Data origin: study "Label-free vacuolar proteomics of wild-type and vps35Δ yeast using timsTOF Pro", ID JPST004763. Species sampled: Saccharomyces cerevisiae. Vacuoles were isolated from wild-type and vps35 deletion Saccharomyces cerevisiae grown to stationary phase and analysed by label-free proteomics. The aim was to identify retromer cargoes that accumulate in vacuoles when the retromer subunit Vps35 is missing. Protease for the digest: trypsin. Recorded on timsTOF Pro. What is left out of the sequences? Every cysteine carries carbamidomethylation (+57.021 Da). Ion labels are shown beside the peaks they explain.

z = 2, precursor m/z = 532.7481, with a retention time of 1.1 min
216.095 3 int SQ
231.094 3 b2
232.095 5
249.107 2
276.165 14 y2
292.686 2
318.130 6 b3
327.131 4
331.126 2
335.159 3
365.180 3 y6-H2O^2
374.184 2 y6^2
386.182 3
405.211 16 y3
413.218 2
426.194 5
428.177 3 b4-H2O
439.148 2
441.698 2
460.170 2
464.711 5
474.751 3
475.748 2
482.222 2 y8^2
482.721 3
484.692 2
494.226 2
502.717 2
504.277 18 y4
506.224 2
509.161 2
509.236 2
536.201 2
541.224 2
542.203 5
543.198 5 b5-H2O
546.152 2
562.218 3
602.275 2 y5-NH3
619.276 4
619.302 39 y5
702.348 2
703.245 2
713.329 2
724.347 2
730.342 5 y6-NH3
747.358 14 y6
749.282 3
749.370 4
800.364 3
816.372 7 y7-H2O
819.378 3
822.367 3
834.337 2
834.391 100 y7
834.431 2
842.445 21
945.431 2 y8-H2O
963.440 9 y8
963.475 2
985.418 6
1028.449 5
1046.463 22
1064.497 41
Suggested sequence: TESQDVETR (99%)
PTMs: none
Molecular formula: C41H69N13O20
Mass error: +3.3 ppm
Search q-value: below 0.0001
From protein: DNA polymerase epsilon subunit D (DPB4, Q04603)
Position in protein: 181-189
Measured neutral mass: 1063.482 Da
Order not fixed by the main ion series: T8-R9